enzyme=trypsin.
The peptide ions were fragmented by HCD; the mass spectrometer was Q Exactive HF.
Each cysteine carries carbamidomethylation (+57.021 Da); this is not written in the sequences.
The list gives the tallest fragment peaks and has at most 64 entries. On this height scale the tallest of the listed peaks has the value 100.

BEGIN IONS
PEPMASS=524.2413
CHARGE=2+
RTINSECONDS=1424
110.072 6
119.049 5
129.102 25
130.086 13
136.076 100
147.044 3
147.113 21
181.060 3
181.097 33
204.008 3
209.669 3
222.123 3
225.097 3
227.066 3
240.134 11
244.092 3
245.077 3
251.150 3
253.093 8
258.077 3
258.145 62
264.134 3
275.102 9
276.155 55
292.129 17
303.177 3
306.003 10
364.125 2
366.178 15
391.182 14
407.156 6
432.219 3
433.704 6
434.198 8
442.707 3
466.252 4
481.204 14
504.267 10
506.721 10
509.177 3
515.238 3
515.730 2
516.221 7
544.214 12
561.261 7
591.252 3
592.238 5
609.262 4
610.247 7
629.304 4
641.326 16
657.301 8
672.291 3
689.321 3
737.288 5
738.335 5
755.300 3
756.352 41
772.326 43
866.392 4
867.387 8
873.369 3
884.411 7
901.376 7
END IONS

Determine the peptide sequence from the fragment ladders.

Charge 2+ and m/z 524.2413 put the neutral mass of the precursor at 1046.468 Da.

y-ion ladder, read starting at the C-terminus, from H2O plus a proton (19.018):
y1 147.113: +128.095 = K
y2 276.155: +129.042 = E
y3 391.182: +115.027 = D
y4 504.267: +113.085 = L/I
y5 641.326: +137.059 = H
y6 756.352: +115.026 = D
y7 884.411: +128.059 = Q
What remains between the final y ion and the whole peptide (MH+)? 163.06 = Y

b ladder, read from the N-terminal end, beginning with a proton (1.007):
b2 292.129: +291.122 = perhaps Q + Y (order unknown)
b3 407.156: +115.027 = D
b4 544.214: +137.058 = H
b5 657.301: +113.087 = L/I
b6 772.326: +115.025 = D
b7 901.376: +129.050 = E
Mass difference, last b ion to MH+ minus H2O: 128.09 = K

It matches YQDHIDEK, which is 1046.467 Da by calculation. The steps do not tell L from I, so the letters chosen there are not shown by the ladders.

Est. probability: 99%
Interpreted peaks: 136.08: imm(Y); 258.15: y(2)-H2O; 276.16: y(2); 772.33: b(6); 756.35: y(6); 129.10: y(1)-H2O; 147.11: y(1); 292.13: b(2); 641.33: y(5); 366.18: int(DHI); 391.18: y(3); 481.20: int(DHID); 130.09: y(1)-NH3; 544.21: b(4); 504.27: y(4); 275.10: b(2)-NH3; 867.39: y(7)-NH3; 434.20: y(7)-NH3^2+; 253.09: int(DH); 657.30: b(5); 516.22: a(4); 884.41: y(7); 901.38: b(7); 110.07: imm(H); 407.16: b(3); 433.70: y(7)-H2O^2+; 738.34: y(6)-H2O; 629.30: a(5); 244.09: int(QD); 245.08: int(DE); 755.30: b(6)-NH3; 225.10: int(DH-CO); 442.71: y(7)^2+; 227.07: int(DE-H2O); 515.24: parent-H2O^2+; 251.15: int(HI); 264.13: a(2); 873.37: a(7); 515.73: parent-NH3^2+